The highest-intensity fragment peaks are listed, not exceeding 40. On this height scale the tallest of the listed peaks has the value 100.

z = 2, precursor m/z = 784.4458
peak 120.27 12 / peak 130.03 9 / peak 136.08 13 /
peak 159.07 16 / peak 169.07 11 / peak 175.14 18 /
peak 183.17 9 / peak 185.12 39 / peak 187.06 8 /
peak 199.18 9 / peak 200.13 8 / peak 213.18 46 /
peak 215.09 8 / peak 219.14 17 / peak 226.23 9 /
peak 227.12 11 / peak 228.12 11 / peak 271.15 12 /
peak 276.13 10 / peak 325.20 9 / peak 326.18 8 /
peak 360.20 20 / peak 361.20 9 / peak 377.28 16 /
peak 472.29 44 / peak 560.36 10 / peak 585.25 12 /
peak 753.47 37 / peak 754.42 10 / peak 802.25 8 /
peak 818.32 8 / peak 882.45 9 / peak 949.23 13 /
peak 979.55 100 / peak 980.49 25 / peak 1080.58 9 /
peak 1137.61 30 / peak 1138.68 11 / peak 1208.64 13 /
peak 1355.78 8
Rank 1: LVFAGTPEPALPSLR (99%)
Calculated mass: 1566.8770 Da; Error: +0.0 ppm; Matched intensity: 70%; Cleavages seen: 10 of 14; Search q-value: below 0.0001; Species: Mycolicibacterium smegmatis; Measured neutral mass: 1566.877 Da; Order not shown by the fragments: L1-V2, P9-A10, P12-L14
Assignments:
immonium F: 120.27
y1: 175.14
a2: 185.12
b2: 213.18
y2-NH3: 271.15
b3: 360.20
y7++: 377.28
y4: 472.29
y11-H2O++: 560.36
y5: 585.25
y7: 753.47
y7 isotope: 754.42
y8: 882.45
y9: 979.55
y9 isotope: 980.49
y10: 1080.58
y11: 1137.61
y11 isotope: 1138.68
y12: 1208.64
y13: 1355.78

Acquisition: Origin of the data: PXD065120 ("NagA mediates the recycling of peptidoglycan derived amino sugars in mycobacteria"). Organism: Mycolicibacterium smegmatis. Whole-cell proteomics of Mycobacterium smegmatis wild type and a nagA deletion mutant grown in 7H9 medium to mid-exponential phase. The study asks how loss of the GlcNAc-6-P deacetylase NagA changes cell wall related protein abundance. Recorded for this sample: material: whole cells; medium: Middlebrook 7H9; time: mid-exponential phase (OD600 0.8); genotype: nagA deletion mutant. The sample was digested using trypsin. Run on Orbitrap Fusion. Fragments were measured at unit resolution, so match them within 0.5 m/z.